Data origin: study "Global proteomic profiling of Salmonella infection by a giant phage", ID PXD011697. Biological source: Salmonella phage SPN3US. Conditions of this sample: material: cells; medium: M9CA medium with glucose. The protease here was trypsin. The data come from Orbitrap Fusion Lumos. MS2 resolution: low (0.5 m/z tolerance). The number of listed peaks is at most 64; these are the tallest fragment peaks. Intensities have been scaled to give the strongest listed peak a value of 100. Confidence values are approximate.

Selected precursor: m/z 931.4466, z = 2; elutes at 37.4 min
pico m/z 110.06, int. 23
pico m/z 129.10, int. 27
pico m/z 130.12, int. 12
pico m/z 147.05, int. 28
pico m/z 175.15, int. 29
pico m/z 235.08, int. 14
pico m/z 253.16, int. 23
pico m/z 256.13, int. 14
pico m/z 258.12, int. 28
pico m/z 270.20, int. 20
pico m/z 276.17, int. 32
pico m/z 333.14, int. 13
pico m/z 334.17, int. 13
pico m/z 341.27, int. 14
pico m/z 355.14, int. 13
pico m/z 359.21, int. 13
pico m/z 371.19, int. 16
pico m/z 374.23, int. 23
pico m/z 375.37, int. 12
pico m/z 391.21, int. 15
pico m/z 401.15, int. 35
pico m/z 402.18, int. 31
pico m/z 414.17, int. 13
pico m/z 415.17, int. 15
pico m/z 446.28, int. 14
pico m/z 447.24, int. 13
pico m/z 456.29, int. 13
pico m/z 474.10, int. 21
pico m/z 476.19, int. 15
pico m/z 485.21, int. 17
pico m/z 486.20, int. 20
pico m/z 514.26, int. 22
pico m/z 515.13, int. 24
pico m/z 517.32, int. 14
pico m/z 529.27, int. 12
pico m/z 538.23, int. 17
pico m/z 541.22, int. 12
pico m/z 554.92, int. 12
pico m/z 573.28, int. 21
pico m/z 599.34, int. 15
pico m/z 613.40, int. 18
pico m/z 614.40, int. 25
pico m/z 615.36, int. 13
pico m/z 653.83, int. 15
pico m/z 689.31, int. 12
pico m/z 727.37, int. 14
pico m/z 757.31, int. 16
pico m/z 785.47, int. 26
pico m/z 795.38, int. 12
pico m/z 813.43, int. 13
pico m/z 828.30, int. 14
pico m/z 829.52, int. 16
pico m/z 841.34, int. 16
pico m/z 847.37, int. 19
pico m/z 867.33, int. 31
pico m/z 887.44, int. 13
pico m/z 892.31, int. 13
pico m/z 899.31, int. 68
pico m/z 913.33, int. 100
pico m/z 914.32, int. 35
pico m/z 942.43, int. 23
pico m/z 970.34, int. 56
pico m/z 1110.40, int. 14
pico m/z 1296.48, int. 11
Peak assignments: 147.05 [y1 +K], 276.17 [y2 +E], 391.21 [y3 +D], 538.23 [y4 +M[Oxidation]], 795.38 [y7 +ASV], 892.31 [y8 +P], 270.20 [b2 +LR], 841.34 [b8], 970.34 [b9 +E], 129.10 [y1-18], 258.12 [y2-18], 374.23 [y3-17], 253.16 [b2-17]
Matches:
1. LRPC[Carbamidomethyl]TGGVEPASVM[Oxidation]DEK: 99%
Modifications: carbamidomethylation on C4 and oxidation on M14; Chemical formula: C76H128N22O28S2; Share of listed intensity explained: 23%; Bonds covered: 8 of 16; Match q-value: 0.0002